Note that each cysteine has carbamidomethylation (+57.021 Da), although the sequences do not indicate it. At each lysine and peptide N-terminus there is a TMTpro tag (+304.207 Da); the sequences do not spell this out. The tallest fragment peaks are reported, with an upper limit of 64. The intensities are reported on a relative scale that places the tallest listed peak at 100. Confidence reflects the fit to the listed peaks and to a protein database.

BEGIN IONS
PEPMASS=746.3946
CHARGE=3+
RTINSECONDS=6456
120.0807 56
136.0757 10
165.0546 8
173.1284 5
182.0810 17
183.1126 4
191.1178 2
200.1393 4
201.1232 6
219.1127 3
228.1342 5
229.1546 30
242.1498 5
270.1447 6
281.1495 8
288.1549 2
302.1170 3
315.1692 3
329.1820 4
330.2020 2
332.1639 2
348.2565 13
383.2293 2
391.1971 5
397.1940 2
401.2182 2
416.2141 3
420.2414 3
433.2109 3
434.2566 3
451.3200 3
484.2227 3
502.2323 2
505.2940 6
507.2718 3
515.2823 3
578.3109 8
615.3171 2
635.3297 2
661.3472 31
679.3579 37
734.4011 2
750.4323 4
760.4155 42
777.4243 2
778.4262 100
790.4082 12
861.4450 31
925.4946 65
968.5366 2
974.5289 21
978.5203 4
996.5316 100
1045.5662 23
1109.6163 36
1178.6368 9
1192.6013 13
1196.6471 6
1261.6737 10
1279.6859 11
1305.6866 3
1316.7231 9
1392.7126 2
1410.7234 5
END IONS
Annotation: 182.0810 y1 +Y, 281.1495 y2 +V, 420.2414 b1 +D, 507.2718 b2 +S, 578.3109 b3 +A, 679.3579 b4 +T, 778.4262 b5 +V, 925.4946 b6 +F, 996.5316 b7 +A, 1109.6163 b8 +L, 1196.6471 b9 +S, 391.1971 y3-H2O, 661.3472 b4-H2O, 760.4155 b5-H2O, 978.5203 b7-H2O, 1178.6368 b9-H2O, 1279.6859 b10-H2O, 1410.7234 b11-H2O, 750.4323 a5, 968.5366 a7, 173.1284 internal TV-CO, 183.1126 internal TV-H2O, 191.1178 internal FA-CO, 200.1393 internal QV-CO, 201.1232 internal TV, 219.1127 internal FA, 228.1342 internal QV, 242.1498 internal IQ, 270.1447 internal ISS-H2O, 288.1549 internal ISS, 329.1820 internal SIQ, 332.1639 internal MIS, 416.2141 internal SSIQ, 433.2109 internal LSTM, 120.0807 Imm-F, 136.0757 Imm-Y
Proposed sequence: DSATVFALSTMISSIQVY (99%)
Modifications: only the fixed ones | Molecular formula: C94[13C]7H162N20[15N]2O32S | Precursor mass error: -0.1 ppm | Bond coverage: 11 of 17 | Precursor neutral mass: 2236.162 Da | Cleavage: one end was not made by the enzyme

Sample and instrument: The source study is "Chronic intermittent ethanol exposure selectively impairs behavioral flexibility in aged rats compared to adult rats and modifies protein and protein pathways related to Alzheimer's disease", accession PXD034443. Sampled organism(s): Rattus norvegicus. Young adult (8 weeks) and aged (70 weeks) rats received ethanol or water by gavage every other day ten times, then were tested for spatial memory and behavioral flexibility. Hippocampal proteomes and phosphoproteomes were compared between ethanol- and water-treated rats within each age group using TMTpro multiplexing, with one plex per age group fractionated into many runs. Sample details: material: hippocampus; time: aged (70 weeks old at start); tmt mix: ethanol gavage and water gavage rats; fraction: 18. Digestion enzyme: trypsin. Instrument for these spectra: Q Exactive HF.